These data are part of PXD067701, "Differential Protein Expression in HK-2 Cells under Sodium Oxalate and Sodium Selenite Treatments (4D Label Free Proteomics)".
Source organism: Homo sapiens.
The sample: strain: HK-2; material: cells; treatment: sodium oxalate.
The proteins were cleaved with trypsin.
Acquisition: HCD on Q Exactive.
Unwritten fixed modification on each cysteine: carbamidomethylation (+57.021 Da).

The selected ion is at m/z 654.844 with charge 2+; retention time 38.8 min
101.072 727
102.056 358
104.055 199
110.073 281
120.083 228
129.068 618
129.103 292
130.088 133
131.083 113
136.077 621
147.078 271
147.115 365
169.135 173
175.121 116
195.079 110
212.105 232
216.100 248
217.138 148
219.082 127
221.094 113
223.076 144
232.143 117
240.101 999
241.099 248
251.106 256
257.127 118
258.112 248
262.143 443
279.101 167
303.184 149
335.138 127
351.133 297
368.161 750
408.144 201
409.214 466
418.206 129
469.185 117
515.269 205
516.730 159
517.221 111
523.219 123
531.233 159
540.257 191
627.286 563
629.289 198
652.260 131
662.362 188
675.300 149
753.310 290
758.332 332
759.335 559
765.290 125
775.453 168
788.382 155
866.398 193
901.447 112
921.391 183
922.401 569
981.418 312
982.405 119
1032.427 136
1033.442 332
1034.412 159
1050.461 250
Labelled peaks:
  147.115 y1
  662.362 y5
  775.453 y6
  221.094 b2
  335.138 b3
  129.103 y1-H2O
  130.088 y1-NH3
  101.072 Q immonium
  102.056 E immonium
  136.077 Y immonium
Proposed sequence: YGNAQIIECLK
Posterior probability: 0.75
Not ruled out: another sequence or form - 0.25